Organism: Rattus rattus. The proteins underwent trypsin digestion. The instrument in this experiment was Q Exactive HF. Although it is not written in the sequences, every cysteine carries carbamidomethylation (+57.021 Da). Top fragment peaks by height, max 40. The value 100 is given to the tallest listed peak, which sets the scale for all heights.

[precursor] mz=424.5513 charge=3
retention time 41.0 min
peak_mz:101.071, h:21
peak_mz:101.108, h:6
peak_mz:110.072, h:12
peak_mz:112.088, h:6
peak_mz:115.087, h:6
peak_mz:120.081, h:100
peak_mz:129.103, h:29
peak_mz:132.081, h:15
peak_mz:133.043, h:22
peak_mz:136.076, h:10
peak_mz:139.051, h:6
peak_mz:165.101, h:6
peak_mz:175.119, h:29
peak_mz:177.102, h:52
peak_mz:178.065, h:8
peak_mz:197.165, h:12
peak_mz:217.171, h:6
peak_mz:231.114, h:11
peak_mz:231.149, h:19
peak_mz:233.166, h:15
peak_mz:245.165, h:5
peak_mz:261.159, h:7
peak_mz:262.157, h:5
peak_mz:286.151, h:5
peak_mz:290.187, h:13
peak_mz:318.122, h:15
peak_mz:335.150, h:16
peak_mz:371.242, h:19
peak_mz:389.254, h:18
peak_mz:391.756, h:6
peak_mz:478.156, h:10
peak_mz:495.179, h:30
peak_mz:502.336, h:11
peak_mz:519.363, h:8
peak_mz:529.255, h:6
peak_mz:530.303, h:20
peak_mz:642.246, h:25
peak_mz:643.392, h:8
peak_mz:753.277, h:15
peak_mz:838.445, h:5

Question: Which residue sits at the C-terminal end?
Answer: That is arginine (R).

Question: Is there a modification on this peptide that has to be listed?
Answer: No reportable modification.

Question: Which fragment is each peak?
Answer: 175.119 [y1] | 335.150 [y2] | 495.179 [y3] | 642.246 [y4] | 389.254 [b3] | 502.336 [b4] | 318.122 [y2-NH3] | 478.156 [y3-NH3] | 753.277 [y5-NH3] | 371.242 [b3-H2O] | 101.108 [a1] | 233.166 [LF-CO internal] | 261.159 [LF internal] | 101.071 [immonium Q] | 112.088 [immonium R-NH3] | 120.081 [immonium F] | 133.043 [immonium C(cam)]

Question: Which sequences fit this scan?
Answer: {"KLFIQFCCR": 0.99}

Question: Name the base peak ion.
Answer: At m/z 120.081: immonium F, corresponding to the immonium ion of phenylalanine.